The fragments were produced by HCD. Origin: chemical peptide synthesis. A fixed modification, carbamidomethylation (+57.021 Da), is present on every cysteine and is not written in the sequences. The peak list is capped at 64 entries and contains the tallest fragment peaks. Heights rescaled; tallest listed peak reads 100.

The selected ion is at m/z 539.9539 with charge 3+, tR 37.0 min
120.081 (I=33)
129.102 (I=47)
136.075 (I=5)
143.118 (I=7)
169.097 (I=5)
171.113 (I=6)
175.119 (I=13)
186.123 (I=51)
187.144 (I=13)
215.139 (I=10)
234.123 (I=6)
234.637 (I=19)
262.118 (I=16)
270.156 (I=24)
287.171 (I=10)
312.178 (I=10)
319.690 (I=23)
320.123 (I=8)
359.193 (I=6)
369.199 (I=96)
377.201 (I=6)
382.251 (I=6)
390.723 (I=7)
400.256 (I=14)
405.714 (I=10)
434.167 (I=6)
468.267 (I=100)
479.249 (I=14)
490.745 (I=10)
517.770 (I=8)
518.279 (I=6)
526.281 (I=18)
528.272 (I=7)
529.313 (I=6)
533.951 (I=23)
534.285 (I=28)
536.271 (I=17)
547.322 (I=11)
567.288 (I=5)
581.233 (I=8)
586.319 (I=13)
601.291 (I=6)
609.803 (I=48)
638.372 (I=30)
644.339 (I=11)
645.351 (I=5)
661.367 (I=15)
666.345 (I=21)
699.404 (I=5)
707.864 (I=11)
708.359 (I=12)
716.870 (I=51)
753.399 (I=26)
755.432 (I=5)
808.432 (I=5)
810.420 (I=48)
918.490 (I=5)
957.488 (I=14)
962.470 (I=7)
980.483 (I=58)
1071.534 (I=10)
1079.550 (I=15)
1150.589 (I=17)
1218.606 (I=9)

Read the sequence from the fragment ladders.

In neutral form, the 3+ precursor at m/z 539.9539 has a mass of 1616.840 Da.

y series | from C-terminus | start H2O + H+ (19.018):
y1 175.119: +156.101 = R
y2 312.178: +137.059 = H
y3 369.199: +57.021 = G
y4 468.267: +99.068 = V
y6 638.372: +170.105 = possibly A + V, or G + L/I (order not shown)
y7 753.399: +115.027 = D
y8 810.420: +57.021 = G
y9 957.488: +147.068 = F
y10 1071.534: +114.046 = N
y11 1218.606: +147.072 = F
What remains between the final y ion and the whole peptide (MH+)? 399.24 = an unresolved gap

The b-ion series, read from the N-terminus, with a start of 1.007 (one proton):
b2 186.123: +185.116 = possibly G + K (order not shown)
b3 287.171: +101.048 = T
b4 400.256: +113.085 = L/I
b5 547.322: +147.066 = F
b6 661.367: +114.045 = N
b7 808.432: +147.065 = F
b9 980.483: +172.051 = possibly D + G (order not shown)
b10 1079.550: +99.067 = V
b11 1150.589: +71.039 = A

Sequence with mass gaps: [gap 185.116]TLFNFGDVAVGHR. Read L as L or I.

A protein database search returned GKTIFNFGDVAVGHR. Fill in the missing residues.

GK weighs 185.116, for the gap of 185.116.
Whole peptide: calculated 1616.842 Da, measured 1616.840.

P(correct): 0.99
Fragment annotation:
y4: 468.267
y3: 369.199
b9: 980.483
y13 2+: 716.870
b2: 186.123
y8: 810.420
y11 2+: 609.803
imm F: 120.081
y6: 638.372
precursor-H2O 3+ iso1: 534.285
y7: 753.399
y5 2+: 270.156
y6 2+: 319.690
precursor-H2O 3+: 533.951
y12 2+: 666.345
y4 2+: 234.637
b11: 1150.589
y10 2+: 536.271
internal-FN: 262.118
b10: 1079.550
b6: 661.367
y9: 957.488
y9 2+: 479.249
b4: 400.256
internal-TI-CO: 187.144
y1: 175.119
y13-NH3 2+: 708.359
b6-NH3: 644.339
b5: 547.322
y13-H2O 2+: 707.864
b9 2+: 490.745
b3: 287.171
internal-TI: 215.139
y8 2+: 405.714
y10: 1071.534
y2: 312.178
y11: 1218.606
internal-FGD: 320.123
internal-VA-CO: 143.118
b9-H2O: 962.470
y11-NH3 2+: 601.291
y7 2+: 377.201
internal-FN-CO: 234.123
internal-VA: 171.113
b5-H2O: 529.313
internal-NFGD: 434.167
b2-NH3: 169.097
b11-NH3 2+: 567.288
b7: 808.432